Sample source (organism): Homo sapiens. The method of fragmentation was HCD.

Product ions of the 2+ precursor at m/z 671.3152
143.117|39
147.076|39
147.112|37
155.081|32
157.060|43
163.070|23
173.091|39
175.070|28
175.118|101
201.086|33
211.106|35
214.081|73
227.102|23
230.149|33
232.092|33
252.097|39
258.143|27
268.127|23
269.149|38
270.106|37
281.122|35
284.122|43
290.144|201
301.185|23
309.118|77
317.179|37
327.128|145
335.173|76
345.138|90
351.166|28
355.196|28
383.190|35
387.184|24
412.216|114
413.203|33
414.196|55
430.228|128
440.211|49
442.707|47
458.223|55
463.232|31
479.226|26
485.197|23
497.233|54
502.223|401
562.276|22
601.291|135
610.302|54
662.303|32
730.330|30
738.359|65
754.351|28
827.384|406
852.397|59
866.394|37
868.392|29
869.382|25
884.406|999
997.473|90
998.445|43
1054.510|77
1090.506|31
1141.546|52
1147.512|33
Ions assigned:
175.118	y1
290.144	y2
502.223	y4
601.291	y5
730.330	y6
827.384	y7
414.196	y7^2
884.406	y8
442.707	y8^2
1054.510	y10
1141.546	y11
201.086	b2
345.138	b4
458.223	b5
485.197	y4-17
866.394	y8-18
270.106	b3-18
327.128	b4-18
440.211	b5-18
497.233	b6-18
173.091	a2
430.228	a5
662.303	precursor-18^2
155.081	int. GP
227.102	int. PE
258.143	int. SGI
284.122	int. GPE
383.190	int. GPEV
Ranked matches: {"EASGIGPEVPDDR": 0.99}
Elemental formula: C55H88N16O23 | Monoisotopic mass: 1340.6208 Da | Taxon: Homo sapiens | Precursor neutral mass: 1340.616 Da